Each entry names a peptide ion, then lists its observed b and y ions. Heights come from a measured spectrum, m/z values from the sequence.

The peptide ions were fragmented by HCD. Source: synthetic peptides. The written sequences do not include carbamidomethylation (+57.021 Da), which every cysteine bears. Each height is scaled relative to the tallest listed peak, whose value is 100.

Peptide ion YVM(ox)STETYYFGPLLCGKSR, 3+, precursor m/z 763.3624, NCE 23
262.151 1 y2
263.139 30 b2
410.174 25 b3
447.267 2 y4
465.763 5 y8++
494.274 7 y9++
497.206 4 b4
567.808 6 y10++
598.254 2 b5
607.298 3 y5
649.340 8 y11++
720.382 1 y6
727.297 2 b6
730.871 6 y12++
781.395 15 y13++
828.344 1 b7
845.917 26 y14++
896.440 20 y15++
930.519 4 y8
939.956 56 y16++
987.540 5 y9
991.408 2 b8
1013.474 98 y17++
1013.968 100 b17++
1063.008 4 y18++
1134.609 3 y10
1154.471 2 b9
1297.672 1 y11

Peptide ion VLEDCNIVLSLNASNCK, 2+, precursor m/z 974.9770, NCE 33
147.113 3 y1
213.160 38 b2
307.143 21 y2
342.202 7 b3
421.186 25 y3
457.229 10 b4
508.218 43 y4
579.255 34 y5
617.260 5 b5
693.298 48 y6
731.303 21 b6
806.383 31 y7
844.387 27 b7
893.415 100 y8
925.443 1 y16++
1006.499 92 y9
1056.539 1 b9
1105.567 94 y10
1218.651 16 y11
1332.694 13 y12
1492.725 4 y13
1607.752 5 y14

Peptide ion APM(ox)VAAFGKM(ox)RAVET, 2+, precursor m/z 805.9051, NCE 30
120.066 6 y1
169.097 22 b2
316.133 55 b3
415.201 100 b4
486.238 81 b5
557.275 65 b6
575.315 14 y5
598.808 16 y11++
632.320 21 b12++
648.342 15 y12++
681.855 53 b13++
704.344 18 b7
721.860 25 y13++
722.350 46 y6
746.376 60 b14++
761.365 16 b8
770.387 68 y14++
850.445 14 y7
907.467 71 y8
1054.535 71 y9
1125.572 87 y10
1196.609 77 y11
1295.678 34 y12

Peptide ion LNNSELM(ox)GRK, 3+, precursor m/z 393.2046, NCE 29
147.113 16 y1
228.134 52 b2
254.139 5 y4++
310.681 32 y5++
342.177 4 b3
360.235 77 y3
375.202 16 y6++
418.718 79 y7++
475.740 91 y8++
507.271 82 y4
532.761 100 y9++
620.355 91 y5
749.397 56 y6
836.429 65 y7
950.472 5 y8

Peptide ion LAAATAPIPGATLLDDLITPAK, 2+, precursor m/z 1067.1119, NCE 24
147.113 3 y1
185.128 4 b2
256.166 16 b3
315.203 20 y3
327.203 16 b4
416.250 17 y4
428.250 32 b5
499.287 84 b6
529.334 2 y5
596.340 9 b7
642.419 3 y6
709.424 33 b8
712.903 32 y14++
757.445 3 y7
806.477 1 b9
817.972 18 y16++
853.490 17 y17++
863.499 2 b10
872.472 4 y8
904.014 5 y18++
934.536 2 b11
939.533 2 y19++
975.051 3 y20++
985.556 4 y9
1098.641 2 y10
1199.688 5 y11
1270.725 2 y12
1327.747 3 y13
1376.778 1 b15
1424.800 92 y14
1537.884 4 y15
1634.936 100 y16
1705.974 9 y17
1807.021 4 y18

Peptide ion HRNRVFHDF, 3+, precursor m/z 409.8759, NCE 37
166.086 100 y1
281.113 19 y2
282.659 69 b4++
294.167 8 b2
332.194 34 b5++
405.728 79 b6++
474.257 45 b7++
531.771 24 b8++
810.448 25 b6